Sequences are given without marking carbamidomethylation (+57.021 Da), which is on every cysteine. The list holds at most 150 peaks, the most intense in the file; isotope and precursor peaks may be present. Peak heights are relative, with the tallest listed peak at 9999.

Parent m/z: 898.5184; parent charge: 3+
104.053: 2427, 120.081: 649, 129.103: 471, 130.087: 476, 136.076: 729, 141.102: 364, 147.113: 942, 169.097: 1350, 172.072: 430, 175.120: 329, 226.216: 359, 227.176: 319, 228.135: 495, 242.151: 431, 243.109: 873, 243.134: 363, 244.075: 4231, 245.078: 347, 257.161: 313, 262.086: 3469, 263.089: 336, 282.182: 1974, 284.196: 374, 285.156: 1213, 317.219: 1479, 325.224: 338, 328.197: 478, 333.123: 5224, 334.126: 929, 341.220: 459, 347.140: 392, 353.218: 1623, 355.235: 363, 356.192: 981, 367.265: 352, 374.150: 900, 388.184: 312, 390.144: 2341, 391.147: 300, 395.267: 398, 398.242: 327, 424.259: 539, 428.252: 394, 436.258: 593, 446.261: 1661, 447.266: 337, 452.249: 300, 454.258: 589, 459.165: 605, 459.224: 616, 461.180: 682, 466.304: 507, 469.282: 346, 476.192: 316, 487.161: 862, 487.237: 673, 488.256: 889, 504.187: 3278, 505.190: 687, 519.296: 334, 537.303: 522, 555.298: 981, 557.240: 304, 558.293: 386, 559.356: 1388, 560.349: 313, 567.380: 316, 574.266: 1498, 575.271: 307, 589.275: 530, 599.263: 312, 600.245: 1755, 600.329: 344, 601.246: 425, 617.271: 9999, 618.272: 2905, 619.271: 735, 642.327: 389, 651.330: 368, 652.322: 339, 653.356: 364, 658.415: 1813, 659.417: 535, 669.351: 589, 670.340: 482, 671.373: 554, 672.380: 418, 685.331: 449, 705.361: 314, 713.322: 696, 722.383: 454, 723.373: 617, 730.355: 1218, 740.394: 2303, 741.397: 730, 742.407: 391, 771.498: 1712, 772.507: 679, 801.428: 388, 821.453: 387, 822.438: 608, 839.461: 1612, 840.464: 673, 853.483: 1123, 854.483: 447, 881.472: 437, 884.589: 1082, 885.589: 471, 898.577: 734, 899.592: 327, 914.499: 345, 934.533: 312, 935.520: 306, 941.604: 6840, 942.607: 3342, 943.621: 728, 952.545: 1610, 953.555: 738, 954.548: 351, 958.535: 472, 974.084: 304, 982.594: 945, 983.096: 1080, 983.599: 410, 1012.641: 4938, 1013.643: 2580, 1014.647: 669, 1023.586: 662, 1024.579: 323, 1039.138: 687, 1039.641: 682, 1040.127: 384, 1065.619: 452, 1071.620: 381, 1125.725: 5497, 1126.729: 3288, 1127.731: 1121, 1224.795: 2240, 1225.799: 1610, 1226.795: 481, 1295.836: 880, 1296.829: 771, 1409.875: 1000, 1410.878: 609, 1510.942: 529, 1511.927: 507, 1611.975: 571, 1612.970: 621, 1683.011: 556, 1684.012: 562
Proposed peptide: [Carbamyl]-SMAGNIIPAIATTNAVIAGLIVLEGLK [99%]
PTMs: carbamylation on the N-terminus; Chemical formula: C120H209N31O36S; Matched intensity: 73%; Cleavages seen: 20 of 26; Species: Homo sapiens; Measured neutral mass: 2692.533 Da; Order taken from the database: S1-M2, P8-I10, V22-L23, G25-L26
Peak annotations: [(617.27, "b(6)"), (941.60, "y(9)"), (1125.73, "y(11)"), (333.12, "b(3)"), (1012.64, "y(10)"), (244.08, "b(2)-H2O"), (262.09, "b(2)"), (942.61, "y(9)+i"), (1126.73, "y(11)+i"), (504.19, "b(5)"), (618.27, "b(6)+i"), (1013.64, "y(10)+i"), (104.05, "immonium M"), (390.14, "b(4)"), (1224.80, "y(12)"), (282.18, "int IPA"), (658.42, "y(6)"), (600.25, "b(6)-NH3"), (771.50, "y(7)"), (446.26, "y(4)"), (353.22, "int PAIA"), (1225.80, "y(12)+i"), (317.22, "y(3)"), (169.10, "int PA"), (730.36, "b(7)"), (285.16, "int GNI"), (1127.73, "y(11)+2i"), (884.59, "y(8)"), (983.10, "y(20)²⁺+i"), (1409.88, "y(14)"), (356.19, "int AGNI"), (982.59, "y(20)²⁺"), (147.11, "y(1)"), (334.13, "b(3)+i"), (374.15, "int MAGN"), (1295.84, "y(13)"), (243.11, "int AGN"), (487.16, "b(5)-NH3"), (1296.83, "y(13)+i"), (619.27, "b(6)+2i"), (505.19, "b(5)+i"), (1039.14, "y(21)²⁺"), (1039.64, "y(21)²⁺+i"), (772.51, "y(7)+i"), (1014.65, "y(10)+2i"), (1612.97, "y(16)+i"), (1410.88, "y(14)+i"), (1611.98, "y(16)"), (1684.01, "y(17)+i"), (1683.01, "y(17)"), (659.42, "y(6)+i"), (589.28, "a(6)"), (228.14, "int NI"), (1226.80, "y(12)+2i"), (130.09, "y(1)-NH3"), (129.10, "y(1)-H2O"), (885.59, "y(8)+i"), (341.22, "int NII"), (242.15, "int IAG"), (172.07, "int GN"), (601.25, "b(6)-NH3+i"), (983.60, "y(20)²⁺+2i"), (395.27, "int IIPA"), (428.25, "y(4)-H2O"), (284.20, "int AVI"), (141.10, "int PA-CO"), (243.13, "int LE"), (355.24, "int AVIA"), (245.08, "b(2)-H2O+i"), (447.27, "y(4)+i"), (263.09, "b(2)+i"), (398.24, "int GNII"), (227.18, "int II"), (476.19, "a(5)"), (388.18, "int ATTN"), (599.26, "b(6)-H2O"), (391.15, "b(4)+i")]

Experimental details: Organism(s): Homo sapiens. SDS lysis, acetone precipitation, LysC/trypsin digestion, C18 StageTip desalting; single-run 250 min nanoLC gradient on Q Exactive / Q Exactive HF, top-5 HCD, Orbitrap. Sample conditions: material: cell line; strain: SNU119. Cleavage enzyme: trypsin. Fragmentation was done with HCD.